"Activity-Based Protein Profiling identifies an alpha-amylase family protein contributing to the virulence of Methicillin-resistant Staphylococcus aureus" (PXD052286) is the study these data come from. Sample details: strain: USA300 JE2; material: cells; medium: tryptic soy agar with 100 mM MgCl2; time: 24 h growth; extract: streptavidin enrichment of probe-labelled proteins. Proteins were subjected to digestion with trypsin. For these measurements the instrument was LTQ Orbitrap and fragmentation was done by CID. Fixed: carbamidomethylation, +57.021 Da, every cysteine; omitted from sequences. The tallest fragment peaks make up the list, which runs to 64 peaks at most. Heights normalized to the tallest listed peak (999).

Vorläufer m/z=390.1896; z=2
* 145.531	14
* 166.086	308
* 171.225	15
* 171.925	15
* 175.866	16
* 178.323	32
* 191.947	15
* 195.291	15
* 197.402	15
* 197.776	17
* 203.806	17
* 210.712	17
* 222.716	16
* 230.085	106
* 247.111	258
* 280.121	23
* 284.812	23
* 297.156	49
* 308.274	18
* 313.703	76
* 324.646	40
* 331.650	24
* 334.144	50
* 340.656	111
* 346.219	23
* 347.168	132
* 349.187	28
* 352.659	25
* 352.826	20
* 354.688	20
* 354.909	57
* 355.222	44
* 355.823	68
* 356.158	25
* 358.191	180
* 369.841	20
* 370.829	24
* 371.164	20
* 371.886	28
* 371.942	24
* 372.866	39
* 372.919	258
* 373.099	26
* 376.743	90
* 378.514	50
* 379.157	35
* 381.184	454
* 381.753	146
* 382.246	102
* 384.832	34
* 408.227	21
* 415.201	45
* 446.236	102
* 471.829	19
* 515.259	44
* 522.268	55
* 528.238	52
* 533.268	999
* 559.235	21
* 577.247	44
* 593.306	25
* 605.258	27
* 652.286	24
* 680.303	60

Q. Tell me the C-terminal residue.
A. R, arginine.

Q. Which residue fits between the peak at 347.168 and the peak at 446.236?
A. Peak-to-peak difference 99.068; matches valine (V), residue mass 99.068.

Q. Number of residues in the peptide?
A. 7 amino acid residues.

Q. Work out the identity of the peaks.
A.
533.27 y5
381.18 precursor-H2O++
247.11 b2
358.19 precursor-CH4SO++
347.17 y3
340.66 y6++
446.24 y4
680.30 y6
334.14 b3
415.20 b4-H2O
515.26 y5-H2O
605.26 b6
331.65 y6-H2O++

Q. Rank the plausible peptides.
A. VM[+15.9949]SVGDR - 99%

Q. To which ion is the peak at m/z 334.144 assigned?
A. mz=334.144; ion=b3; description=the first 3 residues (VMS), charge 1+

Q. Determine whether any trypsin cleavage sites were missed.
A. No missed sites.

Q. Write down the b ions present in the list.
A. b2, b3 and b6.